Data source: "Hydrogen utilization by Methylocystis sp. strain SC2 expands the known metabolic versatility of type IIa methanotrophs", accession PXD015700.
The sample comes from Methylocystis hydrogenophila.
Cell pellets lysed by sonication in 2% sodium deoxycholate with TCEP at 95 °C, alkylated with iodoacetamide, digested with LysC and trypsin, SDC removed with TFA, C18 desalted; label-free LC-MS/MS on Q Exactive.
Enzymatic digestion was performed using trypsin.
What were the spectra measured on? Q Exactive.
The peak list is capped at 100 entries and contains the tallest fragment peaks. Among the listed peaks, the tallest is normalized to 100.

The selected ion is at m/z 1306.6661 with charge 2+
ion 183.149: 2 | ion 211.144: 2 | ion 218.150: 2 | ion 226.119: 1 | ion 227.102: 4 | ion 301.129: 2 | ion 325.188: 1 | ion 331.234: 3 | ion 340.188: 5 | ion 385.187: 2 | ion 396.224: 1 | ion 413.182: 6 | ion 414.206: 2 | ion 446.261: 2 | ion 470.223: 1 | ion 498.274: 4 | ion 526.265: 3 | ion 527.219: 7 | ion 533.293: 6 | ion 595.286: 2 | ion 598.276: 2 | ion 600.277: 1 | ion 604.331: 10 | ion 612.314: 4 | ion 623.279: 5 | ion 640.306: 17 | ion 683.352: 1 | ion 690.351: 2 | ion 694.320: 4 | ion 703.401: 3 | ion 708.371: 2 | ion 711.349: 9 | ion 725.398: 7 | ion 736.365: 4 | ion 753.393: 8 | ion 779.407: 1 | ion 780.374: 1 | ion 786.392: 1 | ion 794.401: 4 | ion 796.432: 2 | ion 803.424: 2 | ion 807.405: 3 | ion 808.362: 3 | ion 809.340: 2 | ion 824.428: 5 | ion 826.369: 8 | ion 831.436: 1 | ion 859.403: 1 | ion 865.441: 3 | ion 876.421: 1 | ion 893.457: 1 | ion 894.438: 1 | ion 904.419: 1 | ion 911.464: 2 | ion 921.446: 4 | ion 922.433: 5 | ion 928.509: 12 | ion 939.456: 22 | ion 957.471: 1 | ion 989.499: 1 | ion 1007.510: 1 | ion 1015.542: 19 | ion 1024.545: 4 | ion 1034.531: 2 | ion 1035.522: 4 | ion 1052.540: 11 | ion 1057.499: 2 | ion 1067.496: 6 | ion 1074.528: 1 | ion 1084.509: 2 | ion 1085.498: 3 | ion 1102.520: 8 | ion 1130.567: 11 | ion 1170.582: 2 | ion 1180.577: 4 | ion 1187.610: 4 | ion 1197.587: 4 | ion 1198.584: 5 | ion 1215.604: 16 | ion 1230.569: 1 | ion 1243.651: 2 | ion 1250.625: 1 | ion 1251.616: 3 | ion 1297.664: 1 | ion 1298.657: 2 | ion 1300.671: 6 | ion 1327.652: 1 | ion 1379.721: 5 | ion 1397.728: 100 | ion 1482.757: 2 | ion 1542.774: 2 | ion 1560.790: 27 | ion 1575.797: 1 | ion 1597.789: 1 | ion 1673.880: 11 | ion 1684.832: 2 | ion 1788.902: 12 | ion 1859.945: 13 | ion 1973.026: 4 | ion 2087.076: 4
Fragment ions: no assignments
Match: no peptide assigned